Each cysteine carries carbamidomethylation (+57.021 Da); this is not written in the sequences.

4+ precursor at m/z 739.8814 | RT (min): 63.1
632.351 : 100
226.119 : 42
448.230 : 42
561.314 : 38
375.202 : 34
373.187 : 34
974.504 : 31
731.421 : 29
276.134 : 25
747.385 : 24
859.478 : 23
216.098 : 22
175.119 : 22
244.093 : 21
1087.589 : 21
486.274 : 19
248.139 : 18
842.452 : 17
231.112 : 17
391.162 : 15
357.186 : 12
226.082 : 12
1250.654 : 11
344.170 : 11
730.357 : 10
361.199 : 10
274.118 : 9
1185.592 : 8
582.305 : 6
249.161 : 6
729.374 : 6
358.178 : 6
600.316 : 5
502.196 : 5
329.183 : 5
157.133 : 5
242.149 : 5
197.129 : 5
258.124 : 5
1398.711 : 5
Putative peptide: QFVPQFISQLQNEFYLDQVALSWR
Confidence: high, 99%
Molecular formula: C139H202N34O38 | Calculated mass: 2955.4919 Da | Intensity explained: 92% | Bond coverage: 14 of 23 | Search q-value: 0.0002 | Protein's organism: Homo sapiens
Peak annotations: y1 at 175.12; internal VP at 197.13; internal SQ at 216.10; internal NE-H2O at 226.08; internal PQ at 226.12; internal QL at 242.15; internal NE at 244.09; a2 at 248.14; b2-H2O at 258.12; internal SW at 274.12; b2 at 276.13; internal ISQ at 329.18; y2-NH3 at 344.17; b3-NH3 at 358.18; y2 at 361.20; internal PQF at 373.19; b3 at 375.20; internal NEF at 391.16; y3 at 448.23; internal PQFI at 486.27; y4 at 561.31; b5-H2O at 582.31; b5 at 600.32; y5 at 632.35; b6-H2O at 729.37; b6-NH3 at 730.36; y6 at 731.42; b6 at 747.39; b7-H2O at 842.45; y7 at 859.48; y8 at 974.50; y9 at 1087.59; y10 at 1250.65

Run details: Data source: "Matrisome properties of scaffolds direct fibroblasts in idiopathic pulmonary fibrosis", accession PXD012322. Species sampled: Homo sapiens. Sample conditions: clinical group: healthy. Digestion: trypsin. Fragmentation was carried out by HCD, with Q Exactive as the instrument.